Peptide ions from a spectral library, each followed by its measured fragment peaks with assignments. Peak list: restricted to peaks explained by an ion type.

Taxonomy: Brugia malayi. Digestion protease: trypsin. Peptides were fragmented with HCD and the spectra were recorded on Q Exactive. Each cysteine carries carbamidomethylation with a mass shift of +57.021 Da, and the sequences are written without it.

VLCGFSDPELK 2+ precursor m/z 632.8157
> 185.164;100 "a2+"
> 486.290;99 "y4+"
> 526.737;85 "y9++"
> 1052.465;82 "y9+"
> 133.042;80 "C(cam) immonium"
> 892.437;66 "y8+"
> 227.101;55 "int PE"
> 260.196;44 "y2+"
> 120.081;39 "F immonium"
> 147.112;37 "y1+"
> 213.159;35 "b2+"
> 218.059;34 "int CG"
> 129.102;34 "y1-H2O+"
> 688.346;25 "y6+"
> 365.126;25 "int CGF"
> 130.086;22 "y1-NH3+"
> 583.278;22 "y10++"
> 199.107;20 "int PE-CO"
> 373.189;12 "b3+"
> 835.415;12 "y7+"
> 340.185;11 "int PEL"
> 190.063;7 "int CG-CO"
> 389.239;6 "y3+"
Confidence: 99%

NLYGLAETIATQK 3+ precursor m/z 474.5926
> 200.139;100 "a2+"
> 447.254;95 "y4+"
> 136.075;65 "Y immonium"
> 187.143;51 "int TI-CO"
> 102.055;37 "E immonium"
> 376.217;32 "y3+"
> 258.144;31 "y2-NH3+"
> 560.337;30 "y5+"
> 661.385;30 "y6+"
> 147.112;21 "y1+"
> 221.091;21 "int YG"
> 129.102;18 "y1-H2O+"
> 228.133;17 "b2+"
> 561.302;17 "b5+"
> 215.138;11 "int TI"
> 334.175;10 "int LYG"
> 101.071;10 "Q immonium"
> 155.081;9 "int AT-H2O"
> 429.244;9 "y4-H2O+"
> 230.113;9 "int TQ"
> 257.159;9 "y2-H2O+"
> 391.197;8 "b3+"
> 130.086;8 "y1-NH3+"
> 173.091;7 "int AT"
> 772.414;7 "y7-H2O+"
> 790.423;7 "y7+"
> 275.170;7 "y2+"
> 478.772;7 "y9-H2O++"
> 431.190;6 "b4-NH3+"
> 615.310;6 "b6-NH3+"
> 331.196;6 "y6++"
> 373.186;6 "b3-H2O+"
> 843.453;6 "y8-H2O+"
> 422.228;6 "y8-H2O++"
> 201.086;5 "int AE"
Confidence: 99%

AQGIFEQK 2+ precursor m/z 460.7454
> 120.081;100 "F immonium"
> 721.385;89 "y6+"
> 183.076;54 "b2-NH3+"
> 200.102;48 "b2+"
> 129.102;37 "y1-H2O+"
> 258.144;36 "y2-NH3+"
> 551.279;33 "y4+"
> 386.202;25 "y3-H2O+"
> 277.118;23 "int FE"
> 240.096;13 "b3-NH3+"
> 257.124;12 "b3+"
> 130.086;12 "y1-NH3+"
> 275.170;11 "y2+"
> 416.220;11 "y7-H2O++"
> 147.112;10 "y1+"
> 257.160;8 "y2-H2O+"
> 404.213;7 "y3+"
> 318.181;7 "int GIF"
> 172.108;6 "a2+"
> 101.071;5 "Q immonium"
Confidence: 99%